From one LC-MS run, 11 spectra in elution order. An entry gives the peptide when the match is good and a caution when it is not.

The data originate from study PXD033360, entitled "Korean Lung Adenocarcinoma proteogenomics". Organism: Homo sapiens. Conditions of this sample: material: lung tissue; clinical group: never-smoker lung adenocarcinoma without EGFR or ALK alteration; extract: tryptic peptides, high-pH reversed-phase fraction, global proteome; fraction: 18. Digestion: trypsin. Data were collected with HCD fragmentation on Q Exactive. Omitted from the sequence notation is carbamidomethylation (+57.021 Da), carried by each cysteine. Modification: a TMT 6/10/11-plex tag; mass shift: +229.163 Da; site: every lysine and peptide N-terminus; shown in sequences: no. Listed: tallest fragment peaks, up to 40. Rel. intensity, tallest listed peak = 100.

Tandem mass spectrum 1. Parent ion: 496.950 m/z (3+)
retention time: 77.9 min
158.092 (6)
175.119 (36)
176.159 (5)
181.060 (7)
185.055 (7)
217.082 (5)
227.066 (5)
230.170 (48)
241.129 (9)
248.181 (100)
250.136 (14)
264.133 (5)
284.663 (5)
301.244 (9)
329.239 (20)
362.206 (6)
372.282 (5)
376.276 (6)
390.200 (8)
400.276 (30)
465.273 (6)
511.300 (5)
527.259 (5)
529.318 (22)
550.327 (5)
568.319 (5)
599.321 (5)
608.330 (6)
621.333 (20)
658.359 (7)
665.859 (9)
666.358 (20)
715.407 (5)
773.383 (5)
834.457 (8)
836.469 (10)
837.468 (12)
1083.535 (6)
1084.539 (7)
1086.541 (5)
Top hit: none found

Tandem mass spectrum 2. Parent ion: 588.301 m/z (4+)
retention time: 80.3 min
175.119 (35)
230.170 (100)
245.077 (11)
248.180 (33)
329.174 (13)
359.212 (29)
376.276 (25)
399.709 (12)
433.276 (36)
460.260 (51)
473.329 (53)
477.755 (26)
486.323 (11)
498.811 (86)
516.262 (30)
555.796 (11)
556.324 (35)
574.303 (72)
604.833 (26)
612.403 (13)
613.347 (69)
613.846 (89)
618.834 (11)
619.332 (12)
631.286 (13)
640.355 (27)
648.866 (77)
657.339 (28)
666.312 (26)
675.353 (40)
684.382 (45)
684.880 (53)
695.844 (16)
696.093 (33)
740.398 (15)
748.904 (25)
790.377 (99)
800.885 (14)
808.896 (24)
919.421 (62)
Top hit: ETNTDEAANDNM(+15.99)AVRPK (highly likely, 85%); none of these (less likely, 15%)
Matched intensity: 38%
Bond coverage: 8 of 16
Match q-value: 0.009
Protein: Protein WWC2 (WWC2, Q6AWC2)
Order not fixed by the main ion series: A7-R15
Peak labels:
230.170: tag ion
359.212: b(1)
376.276: y(1)
460.260: b(2)
473.329: y(2)
574.303: b(3)
612.403: y(3)-NH3
657.339: b(4)-H2O
675.353: b(4)
790.377: b(5)
919.421: b(6)

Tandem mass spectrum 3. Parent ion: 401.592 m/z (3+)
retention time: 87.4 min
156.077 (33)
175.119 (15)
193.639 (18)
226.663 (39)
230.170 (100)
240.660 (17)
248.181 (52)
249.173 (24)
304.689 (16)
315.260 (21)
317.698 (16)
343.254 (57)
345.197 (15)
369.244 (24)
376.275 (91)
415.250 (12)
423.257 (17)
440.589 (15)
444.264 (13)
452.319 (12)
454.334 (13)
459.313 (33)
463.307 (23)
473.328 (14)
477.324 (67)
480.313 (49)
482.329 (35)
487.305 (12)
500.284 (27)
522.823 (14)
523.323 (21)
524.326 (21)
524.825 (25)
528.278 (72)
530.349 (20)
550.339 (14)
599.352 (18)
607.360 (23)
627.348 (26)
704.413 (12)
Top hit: RLPGSSK (highly likely, 95%)
Matched intensity: 28%
Bond coverage: 6 of 6
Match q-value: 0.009
Protein: Zinc finger protein 512B (ZNF512B, Q96KM6)
Order not fixed by the main ion series: none
Peak labels:
193.639: b(1)^2
230.170: tag ion
376.275: y(1)
463.307: y(2)
482.329: b(2)-NH3
550.339: y(3)
607.360: y(4)
704.413: y(5)

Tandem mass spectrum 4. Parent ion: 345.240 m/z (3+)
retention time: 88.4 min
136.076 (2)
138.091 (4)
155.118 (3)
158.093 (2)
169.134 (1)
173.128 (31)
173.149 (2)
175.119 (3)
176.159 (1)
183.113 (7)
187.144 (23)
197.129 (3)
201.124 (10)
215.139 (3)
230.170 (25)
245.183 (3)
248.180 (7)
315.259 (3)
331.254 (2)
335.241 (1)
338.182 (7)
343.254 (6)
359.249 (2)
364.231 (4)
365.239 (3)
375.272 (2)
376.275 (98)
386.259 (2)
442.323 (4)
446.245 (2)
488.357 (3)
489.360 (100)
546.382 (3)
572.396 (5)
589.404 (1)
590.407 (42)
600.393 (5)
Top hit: no confident match

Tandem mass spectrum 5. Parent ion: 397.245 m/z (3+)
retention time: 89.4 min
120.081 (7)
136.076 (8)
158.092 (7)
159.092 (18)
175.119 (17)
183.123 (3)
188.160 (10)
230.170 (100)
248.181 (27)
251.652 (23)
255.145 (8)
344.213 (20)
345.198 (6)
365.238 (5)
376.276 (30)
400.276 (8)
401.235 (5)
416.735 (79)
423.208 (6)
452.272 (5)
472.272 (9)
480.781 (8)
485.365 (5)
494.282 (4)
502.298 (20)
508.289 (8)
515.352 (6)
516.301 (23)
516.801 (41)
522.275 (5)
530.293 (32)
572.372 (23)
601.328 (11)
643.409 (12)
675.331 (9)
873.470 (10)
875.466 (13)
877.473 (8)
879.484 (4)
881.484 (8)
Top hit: GGWAGRK (highly likely, 85%); none of these (less likely, 15%)
Matched intensity: 42%
Bond coverage: 5 of 6
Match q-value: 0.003
Protein: Large ribosomal subunit protein uL2m (MRPL2, Q5T653)
Order not fixed by the main ion series: G5-R6
Peak labels:
159.092: immonium W
230.170: tag ion
344.213: b(2)
376.276: y(1)
452.272: y(6)^2
502.298: a(3)
515.352: y(2)-NH3
530.293: b(3)
572.372: y(3)-NH3
601.328: b(4)
643.409: y(4)-NH3

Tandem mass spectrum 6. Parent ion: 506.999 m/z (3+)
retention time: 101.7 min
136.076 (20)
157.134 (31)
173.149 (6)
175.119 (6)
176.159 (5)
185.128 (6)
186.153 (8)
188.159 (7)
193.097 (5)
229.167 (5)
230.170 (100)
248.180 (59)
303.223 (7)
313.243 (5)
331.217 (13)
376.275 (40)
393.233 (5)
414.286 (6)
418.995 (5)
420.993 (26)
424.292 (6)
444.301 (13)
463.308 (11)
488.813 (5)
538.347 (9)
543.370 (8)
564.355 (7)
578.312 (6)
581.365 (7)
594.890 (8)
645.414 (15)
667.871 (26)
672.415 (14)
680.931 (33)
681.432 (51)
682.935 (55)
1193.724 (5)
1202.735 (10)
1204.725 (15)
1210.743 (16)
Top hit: TVLEKNK (about even, 45%); TLVEKNK (less likely, 5%); none of these (about even, 50%)
Two adjacent residues could be the other way round.
Peak labels under the best match:
230.170: tag ion
303.223: a(1)
331.217: b(1)
376.275: y(1)
424.292: y(3)^2
488.813: y(4)^2
543.370: b(3)
594.890: y(6)^2
672.415: b(4)

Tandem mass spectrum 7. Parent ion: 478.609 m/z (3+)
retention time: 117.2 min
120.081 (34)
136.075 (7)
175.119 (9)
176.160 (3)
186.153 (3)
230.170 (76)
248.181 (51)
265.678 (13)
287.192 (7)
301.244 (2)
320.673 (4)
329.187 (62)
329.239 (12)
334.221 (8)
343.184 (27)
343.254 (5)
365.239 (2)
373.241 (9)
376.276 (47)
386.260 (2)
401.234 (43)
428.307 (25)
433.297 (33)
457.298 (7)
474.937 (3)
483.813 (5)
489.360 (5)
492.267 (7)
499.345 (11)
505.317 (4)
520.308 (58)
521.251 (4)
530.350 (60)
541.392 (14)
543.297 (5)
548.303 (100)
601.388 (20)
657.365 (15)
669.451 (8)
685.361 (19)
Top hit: unassigned

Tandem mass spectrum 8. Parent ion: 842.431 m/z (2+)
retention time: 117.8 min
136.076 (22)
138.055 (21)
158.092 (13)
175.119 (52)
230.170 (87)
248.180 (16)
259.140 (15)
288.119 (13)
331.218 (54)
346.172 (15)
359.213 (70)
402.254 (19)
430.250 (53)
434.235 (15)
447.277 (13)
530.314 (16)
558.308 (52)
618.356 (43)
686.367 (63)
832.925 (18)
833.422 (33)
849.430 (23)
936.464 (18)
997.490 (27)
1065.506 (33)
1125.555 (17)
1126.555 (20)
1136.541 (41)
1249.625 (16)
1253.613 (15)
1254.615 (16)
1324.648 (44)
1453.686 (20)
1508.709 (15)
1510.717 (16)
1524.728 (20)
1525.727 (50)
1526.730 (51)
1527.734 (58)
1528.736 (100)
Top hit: unassigned

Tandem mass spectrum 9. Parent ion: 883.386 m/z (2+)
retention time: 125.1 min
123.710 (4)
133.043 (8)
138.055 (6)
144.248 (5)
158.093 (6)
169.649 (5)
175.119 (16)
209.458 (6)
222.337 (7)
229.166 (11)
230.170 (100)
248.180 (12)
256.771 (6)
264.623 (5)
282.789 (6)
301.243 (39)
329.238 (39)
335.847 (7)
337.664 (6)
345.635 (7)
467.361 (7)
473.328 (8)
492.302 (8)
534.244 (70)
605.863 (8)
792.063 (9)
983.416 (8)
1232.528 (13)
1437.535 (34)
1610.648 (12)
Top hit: VYGTCFCDQACR (more likely than not, 75%); none of these (less likely, 25%)
Peak labels:
133.043: immonium C(cam)
158.093: y(1)-NH3
175.119: y(1)
230.170: tag ion
301.243: a(1)
329.238: b(1)
492.302: b(2)
534.244: y(4)
1232.528: b(8)
1437.535: y(11)

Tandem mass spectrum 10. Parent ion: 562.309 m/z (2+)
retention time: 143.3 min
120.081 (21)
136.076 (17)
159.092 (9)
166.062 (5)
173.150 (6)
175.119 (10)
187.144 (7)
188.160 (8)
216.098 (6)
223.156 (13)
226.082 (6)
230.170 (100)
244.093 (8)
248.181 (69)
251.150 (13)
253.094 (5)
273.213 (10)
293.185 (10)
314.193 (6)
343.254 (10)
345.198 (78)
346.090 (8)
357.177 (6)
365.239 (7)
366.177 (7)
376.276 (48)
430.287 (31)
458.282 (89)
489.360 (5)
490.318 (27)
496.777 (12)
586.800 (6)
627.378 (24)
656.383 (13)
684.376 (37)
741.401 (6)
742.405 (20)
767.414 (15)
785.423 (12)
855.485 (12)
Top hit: not identified

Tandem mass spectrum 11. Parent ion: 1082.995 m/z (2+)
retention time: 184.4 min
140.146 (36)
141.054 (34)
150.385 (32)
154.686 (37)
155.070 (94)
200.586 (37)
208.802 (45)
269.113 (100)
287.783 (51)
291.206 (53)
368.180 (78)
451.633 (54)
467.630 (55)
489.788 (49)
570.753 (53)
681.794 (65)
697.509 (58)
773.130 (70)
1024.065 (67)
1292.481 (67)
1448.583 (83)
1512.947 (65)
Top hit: unknown